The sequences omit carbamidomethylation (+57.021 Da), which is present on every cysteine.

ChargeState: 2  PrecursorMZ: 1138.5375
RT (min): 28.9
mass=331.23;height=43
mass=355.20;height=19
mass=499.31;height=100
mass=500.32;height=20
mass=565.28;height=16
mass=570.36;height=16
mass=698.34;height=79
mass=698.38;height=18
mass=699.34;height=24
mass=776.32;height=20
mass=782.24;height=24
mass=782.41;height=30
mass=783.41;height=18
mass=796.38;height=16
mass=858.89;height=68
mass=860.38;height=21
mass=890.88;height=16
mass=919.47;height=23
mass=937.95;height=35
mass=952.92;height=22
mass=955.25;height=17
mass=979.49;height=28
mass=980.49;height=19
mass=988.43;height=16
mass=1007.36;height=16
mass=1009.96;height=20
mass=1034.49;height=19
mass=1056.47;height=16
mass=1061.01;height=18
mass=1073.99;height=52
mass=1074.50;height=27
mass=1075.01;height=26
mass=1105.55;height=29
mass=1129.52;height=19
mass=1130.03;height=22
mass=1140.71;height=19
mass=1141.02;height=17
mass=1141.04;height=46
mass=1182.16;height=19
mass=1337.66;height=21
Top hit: GAPRNSDPALGLDDDPDAPAAQL, good
PTMs: none; Mass error: -4.9 ppm; Cleavages seen: 9 of 22; Observed mass: 2275.060 Da; Stretches of unproven order: G1-A2, P3-D7, P8-L10, G11-D15, A21-L23
Matched peaks:
mz,ion
331.23,y3 +AQL
499.31,y5 +PA
570.36,y6 +A
782.41,y8 +PD
1074.50,y21²⁺
698.34,b7
979.49,b10 +PAL
796.38,b16²⁺
937.95,b19²⁺ +DAP
565.28,b6-H2O
1129.52,parent-H2O²⁺
500.32,y5 M+1
783.41,y8 M+1
980.49,b10 M+1

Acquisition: The material is from Homo sapiens. Sample conditions: material: neural retina; clinical group: healthy (no visual impairment). The peptides come from proteins digested with chymotrypsin. Data were collected on timsTOF Pro 2. MS2 resolution: low (0.5 m/z tolerance).